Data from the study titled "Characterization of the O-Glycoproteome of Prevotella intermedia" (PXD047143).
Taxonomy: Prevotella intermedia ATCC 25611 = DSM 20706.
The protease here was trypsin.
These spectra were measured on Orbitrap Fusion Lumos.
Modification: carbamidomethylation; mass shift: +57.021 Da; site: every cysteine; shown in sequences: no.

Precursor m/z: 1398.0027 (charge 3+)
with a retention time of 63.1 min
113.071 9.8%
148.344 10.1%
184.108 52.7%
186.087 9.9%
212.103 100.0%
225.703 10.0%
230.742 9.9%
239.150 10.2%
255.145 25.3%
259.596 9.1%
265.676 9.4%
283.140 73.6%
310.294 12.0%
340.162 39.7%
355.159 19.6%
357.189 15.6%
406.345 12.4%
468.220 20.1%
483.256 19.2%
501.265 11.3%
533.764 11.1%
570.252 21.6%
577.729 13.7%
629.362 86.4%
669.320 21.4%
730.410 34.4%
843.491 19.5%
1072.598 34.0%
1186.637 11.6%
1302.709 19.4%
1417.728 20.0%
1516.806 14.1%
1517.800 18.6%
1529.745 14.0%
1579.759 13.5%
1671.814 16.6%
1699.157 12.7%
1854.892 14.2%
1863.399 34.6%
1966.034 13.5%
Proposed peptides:
1. (+26.02)-NAAGQPTGEGQVFMNYDNTNELGQIVDMVTQLTPEQKK (0.40)
2. another sequence or form (0.60)
Observed mass: 4190.986 Da
Fragment annotation:
- a1, 113.071
- a2, 184.108
- internal-GQ, 186.087
- b2, 212.103
- a3, 255.145
- b3, 283.140
- b4, 340.162
- internal-PEQ, 355.159
- b5, 468.220
- internal-PEQK, 483.256
- internal-PTGEGQ, 570.252
- y5, 629.362
- y6, 730.410
- y7, 843.491
- y9, 1072.598
- y11, 1302.709
- y12, 1417.728
- y13, 1516.806
- y13 iso1, 1517.800